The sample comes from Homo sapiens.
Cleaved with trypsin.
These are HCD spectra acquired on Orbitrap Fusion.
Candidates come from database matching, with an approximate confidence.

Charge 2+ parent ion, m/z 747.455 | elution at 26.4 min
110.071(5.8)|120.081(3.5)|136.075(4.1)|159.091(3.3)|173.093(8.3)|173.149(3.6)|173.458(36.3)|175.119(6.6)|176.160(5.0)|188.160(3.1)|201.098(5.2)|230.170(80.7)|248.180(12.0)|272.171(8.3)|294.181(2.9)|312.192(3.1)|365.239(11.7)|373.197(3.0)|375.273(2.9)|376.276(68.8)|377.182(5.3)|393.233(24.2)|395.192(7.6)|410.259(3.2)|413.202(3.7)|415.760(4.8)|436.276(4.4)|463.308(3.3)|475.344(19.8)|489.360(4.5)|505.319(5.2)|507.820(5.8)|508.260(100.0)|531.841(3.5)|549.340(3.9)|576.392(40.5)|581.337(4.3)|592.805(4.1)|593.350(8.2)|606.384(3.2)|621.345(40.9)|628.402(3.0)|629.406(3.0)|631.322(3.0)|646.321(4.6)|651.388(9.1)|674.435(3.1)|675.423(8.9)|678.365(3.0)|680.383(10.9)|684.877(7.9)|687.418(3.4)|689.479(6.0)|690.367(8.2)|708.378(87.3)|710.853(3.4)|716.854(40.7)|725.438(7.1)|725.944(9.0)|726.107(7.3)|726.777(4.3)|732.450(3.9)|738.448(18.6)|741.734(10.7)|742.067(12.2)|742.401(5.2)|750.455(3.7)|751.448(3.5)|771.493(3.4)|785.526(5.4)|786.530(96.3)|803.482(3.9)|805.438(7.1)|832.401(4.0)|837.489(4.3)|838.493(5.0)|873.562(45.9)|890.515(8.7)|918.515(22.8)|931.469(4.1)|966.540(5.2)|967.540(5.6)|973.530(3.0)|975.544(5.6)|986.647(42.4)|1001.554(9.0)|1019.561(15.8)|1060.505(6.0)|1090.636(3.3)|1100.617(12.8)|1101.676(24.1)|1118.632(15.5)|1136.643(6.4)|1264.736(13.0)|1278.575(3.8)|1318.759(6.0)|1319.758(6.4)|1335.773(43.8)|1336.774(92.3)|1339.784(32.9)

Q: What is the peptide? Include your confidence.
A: [TMT6plex]-YDLSPITVK[TMT6plex] [0.99]

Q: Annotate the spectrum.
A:
136.075  immonium Y
230.170  tag ion
294.181  int PIT-H2O
312.192  int PIT
365.239  a1
376.276  y1
393.233  b1
413.202  int DLSP
475.344  y2
508.260  b2
576.392  y3
593.350  a3
621.345  b3
680.383  a4
689.479  y4
690.367  b4-H2O
708.378  b4
738.448  precursor-H2O(2+)
786.530  y5
805.438  b5
873.562  y6
890.515  a6
918.515  b6
986.647  y7
1001.554  b7-H2O
1019.561  b7
1090.636  a8
1100.617  b8-H2O
1101.676  y8
1118.632  b8

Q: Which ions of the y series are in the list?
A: y1, y2, y3, y4, y5, y6, y7 and y8.

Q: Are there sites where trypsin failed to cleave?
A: None.

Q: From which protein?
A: Endoplasmic reticulum-Golgi intermediate compartment protein 1 (ERGIC1, Q969X5), residues 233 to 241.

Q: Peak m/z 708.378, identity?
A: Ion: b4. m/z: 708.378. Corresponds to the first 4 residues (YDLS), charge 1+.